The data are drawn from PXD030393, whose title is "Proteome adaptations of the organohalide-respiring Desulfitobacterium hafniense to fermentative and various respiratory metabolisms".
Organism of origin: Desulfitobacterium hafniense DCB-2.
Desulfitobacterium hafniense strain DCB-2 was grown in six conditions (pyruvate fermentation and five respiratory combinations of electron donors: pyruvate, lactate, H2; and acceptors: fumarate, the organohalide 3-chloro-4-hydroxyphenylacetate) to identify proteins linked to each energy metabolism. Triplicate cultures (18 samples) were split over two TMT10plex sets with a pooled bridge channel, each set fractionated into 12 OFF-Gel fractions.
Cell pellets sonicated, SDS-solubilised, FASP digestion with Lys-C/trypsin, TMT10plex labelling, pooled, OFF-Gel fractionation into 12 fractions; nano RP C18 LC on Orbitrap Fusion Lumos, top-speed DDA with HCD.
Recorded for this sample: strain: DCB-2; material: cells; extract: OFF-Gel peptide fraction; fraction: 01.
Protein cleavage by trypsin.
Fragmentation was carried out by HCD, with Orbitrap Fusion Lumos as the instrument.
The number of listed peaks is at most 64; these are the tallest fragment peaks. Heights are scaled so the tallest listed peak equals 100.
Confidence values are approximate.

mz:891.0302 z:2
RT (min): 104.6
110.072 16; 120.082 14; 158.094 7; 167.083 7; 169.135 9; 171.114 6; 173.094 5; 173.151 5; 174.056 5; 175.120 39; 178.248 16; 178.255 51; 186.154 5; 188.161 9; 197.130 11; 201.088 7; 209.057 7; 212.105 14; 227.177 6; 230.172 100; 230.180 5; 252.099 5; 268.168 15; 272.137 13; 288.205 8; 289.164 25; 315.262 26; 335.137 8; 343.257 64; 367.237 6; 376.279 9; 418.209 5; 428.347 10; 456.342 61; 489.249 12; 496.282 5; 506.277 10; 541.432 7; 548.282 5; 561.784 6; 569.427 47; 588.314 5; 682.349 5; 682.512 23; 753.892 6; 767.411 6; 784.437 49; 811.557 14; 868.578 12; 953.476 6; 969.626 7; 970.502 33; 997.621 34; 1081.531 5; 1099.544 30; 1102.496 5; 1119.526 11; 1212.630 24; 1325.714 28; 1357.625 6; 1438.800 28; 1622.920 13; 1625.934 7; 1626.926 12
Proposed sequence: (+229.16)-LLLIEGEPVAVENR - 0.99
Monoisotopic mass: 1780.0297 Da
Explained intensity: 72%
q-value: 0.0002
Species: Desulfitobacterium hafniense
Observed mass: 1780.046 Da
Peak assignments: y1-NH3 158.09; internal PV-CO 169.14; internal VA 171.11; y1 175.12; internal PV 197.13; internal LL 227.18; whole tag 230.17; internal PVA 268.17; y2-NH3 272.14; y2 289.16; a1 315.26; b1 343.26; internal PVAV 367.24; y3 418.21; a2 428.35; b2 456.34; internal PVAVE 496.28; a3 541.43; b3 569.43; y5 588.31; b4 682.51; y7-NH3 767.41; y7 784.44; b5 811.56; b6 868.58; y9-NH3 953.48; a7 969.63; y9 970.50; b7 997.62; y10-H2O 1081.53; y10 1099.54; y11 1212.63; y12 1325.71; y13 1438.80